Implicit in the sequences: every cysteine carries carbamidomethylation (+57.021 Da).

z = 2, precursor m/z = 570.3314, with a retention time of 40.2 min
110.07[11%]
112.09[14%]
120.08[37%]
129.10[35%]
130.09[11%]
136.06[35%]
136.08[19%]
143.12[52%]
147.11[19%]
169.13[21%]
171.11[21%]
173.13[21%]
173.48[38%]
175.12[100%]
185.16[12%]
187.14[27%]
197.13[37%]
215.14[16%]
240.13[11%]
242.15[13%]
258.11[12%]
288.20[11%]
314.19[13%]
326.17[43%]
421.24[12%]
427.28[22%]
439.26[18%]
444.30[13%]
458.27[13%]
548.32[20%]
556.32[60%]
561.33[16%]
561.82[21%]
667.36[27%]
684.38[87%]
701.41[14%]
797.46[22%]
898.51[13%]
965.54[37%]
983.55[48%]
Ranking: {"(pyro)-QITLQELRR": "99%"}
Modifications: cyclisation to pyroglutamate on the N-terminus
Molecular formula: C49H86N16O15
Theoretical neutral mass: 1138.6459 Da
Precursor mass error: +2.1 ppm
Cleavages seen: 5 of 8
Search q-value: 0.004
Protein's organism: Alicyclobacillus acidoterrestris
Annotation: 175.12 y1 +R, 444.30 y3 +LR, 701.41 y5 +QE, 458.27 y7²⁺ +TL, 326.17 b3 +(pyro)-QIT, 439.26 b4 +L, 965.54 b8, 314.19 y2-NH3, 427.28 y3-NH3, 556.32 y4-NH3, 684.38 y5-NH3, 797.46 y6-NH3, 898.51 y7-NH3, 421.24 b4-H2O, 197.13 a2, 561.33 parent-H2O²⁺, 187.14 int. IT-CO, 215.14 int. IT, 242.15 int. LQ, 258.11 int. QE, 112.09 immonium R-NH3, 561.82 parent-H2O²⁺ iso1

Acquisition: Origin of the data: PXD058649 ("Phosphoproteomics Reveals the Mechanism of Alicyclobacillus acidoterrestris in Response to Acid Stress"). The biological material was derived from Alicyclobacillus acidoterrestris. Sample details: material: cells; medium: AAM medium. enzyme=trypsin. Instrument: Q Exactive HF, HCD.